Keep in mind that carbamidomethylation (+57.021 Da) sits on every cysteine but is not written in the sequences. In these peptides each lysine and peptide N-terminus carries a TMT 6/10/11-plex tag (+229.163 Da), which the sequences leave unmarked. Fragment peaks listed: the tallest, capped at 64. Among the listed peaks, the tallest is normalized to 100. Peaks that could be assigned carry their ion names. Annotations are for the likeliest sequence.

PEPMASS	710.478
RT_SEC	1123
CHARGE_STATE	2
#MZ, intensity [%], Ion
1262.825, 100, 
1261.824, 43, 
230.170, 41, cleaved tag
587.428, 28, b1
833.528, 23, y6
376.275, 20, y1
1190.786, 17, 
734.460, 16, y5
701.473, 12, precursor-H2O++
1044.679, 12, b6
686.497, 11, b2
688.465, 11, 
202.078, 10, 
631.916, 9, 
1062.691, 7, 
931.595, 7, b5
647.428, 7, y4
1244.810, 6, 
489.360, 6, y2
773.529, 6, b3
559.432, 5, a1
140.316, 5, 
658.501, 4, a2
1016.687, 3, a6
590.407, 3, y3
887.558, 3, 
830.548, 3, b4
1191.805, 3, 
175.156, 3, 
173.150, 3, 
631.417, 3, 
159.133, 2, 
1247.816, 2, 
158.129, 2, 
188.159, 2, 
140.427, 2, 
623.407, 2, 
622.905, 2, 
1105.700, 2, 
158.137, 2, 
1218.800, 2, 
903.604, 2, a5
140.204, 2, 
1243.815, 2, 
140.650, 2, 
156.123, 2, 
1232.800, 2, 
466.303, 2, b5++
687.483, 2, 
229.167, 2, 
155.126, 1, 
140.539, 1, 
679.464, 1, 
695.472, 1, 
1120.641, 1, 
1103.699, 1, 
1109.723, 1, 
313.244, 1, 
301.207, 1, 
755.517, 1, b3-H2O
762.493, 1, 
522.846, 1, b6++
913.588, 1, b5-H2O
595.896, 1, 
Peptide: KVSGTLK (confidence 99%)
Calculated monoisotopic mass: 1418.9429 Da | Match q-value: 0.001 | Measured neutral mass: 1418.941 Da

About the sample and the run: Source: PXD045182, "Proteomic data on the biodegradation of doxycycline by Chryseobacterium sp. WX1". Source species: Chryseobacterium sp. P567. The sample: strain: WX1; material: cells; time: 24 h; medium: doxycycline degradation medium. The peptides result from digestion with trypsin. Run on Orbitrap Exploris 480, fragmented with HCD.